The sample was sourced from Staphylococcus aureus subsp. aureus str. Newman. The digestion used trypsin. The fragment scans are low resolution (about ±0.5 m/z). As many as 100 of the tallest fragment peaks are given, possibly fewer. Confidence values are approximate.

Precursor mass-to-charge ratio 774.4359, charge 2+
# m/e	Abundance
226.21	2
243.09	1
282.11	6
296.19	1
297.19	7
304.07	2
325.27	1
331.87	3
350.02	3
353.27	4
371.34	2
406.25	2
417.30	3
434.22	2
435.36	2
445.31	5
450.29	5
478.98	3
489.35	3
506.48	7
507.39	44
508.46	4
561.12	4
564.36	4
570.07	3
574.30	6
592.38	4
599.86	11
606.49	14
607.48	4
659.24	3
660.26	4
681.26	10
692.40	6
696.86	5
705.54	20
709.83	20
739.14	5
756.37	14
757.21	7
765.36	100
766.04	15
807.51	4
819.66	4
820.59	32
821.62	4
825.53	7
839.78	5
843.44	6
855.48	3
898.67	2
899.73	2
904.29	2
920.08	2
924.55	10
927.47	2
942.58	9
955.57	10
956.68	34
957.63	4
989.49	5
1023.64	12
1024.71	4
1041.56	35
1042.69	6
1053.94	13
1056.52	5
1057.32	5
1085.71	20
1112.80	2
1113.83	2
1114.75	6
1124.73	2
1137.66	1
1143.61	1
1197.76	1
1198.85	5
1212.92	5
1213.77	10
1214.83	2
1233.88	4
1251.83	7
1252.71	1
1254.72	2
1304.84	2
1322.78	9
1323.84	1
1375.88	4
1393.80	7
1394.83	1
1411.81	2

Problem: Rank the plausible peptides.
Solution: EGYLEK(+8)DVVPIAAK(+8)
Estimated probability: 99%

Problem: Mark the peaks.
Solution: {"226.21": "y2+", "297.19": "y3+", "353.27": "y7++", "435.36": "a4+", "445.31": "b4-H2O+", "478.98": "y9++", "489.35": "y5-H2O+", "507.39": "y5+", "508.46": "y5+ M+1", "564.36": "a5+", "574.30": "b5-H2O+", "592.38": "b5+", "599.86": "y11++", "606.49": "y6+", "607.48": "y6+ M+1", "705.54": "y7+", "709.83": "y13++", "765.36": "precursor-H2O++", "820.59": "y8+", "821.62": "y8+ M+1", "825.53": "b7-H2O+", "843.44": "b7+", "924.55": "b8-H2O+", "942.58": "b8+", "956.68": "y9+", "957.63": "y9+ M+1", "1023.64": "b9-H2O+", "1041.56": "b9+", "1042.69": "b9+ M+1", "1085.71": "y10+", "1198.85": "y11+", "1251.83": "b11+", "1252.71": "b11+ M+1", "1304.84": "b12-H2O+", "1322.78": "b12+", "1323.84": "b12+ M+1", "1375.88": "b13-H2O+", "1393.80": "b13+", "1394.83": "b13+ M+1"}

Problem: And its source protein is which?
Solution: DUF2188 domain-containing protein (NWMN_2406, A0A0H3KIU5), residues 57 to 70.

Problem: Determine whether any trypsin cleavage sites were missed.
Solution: No site was missed.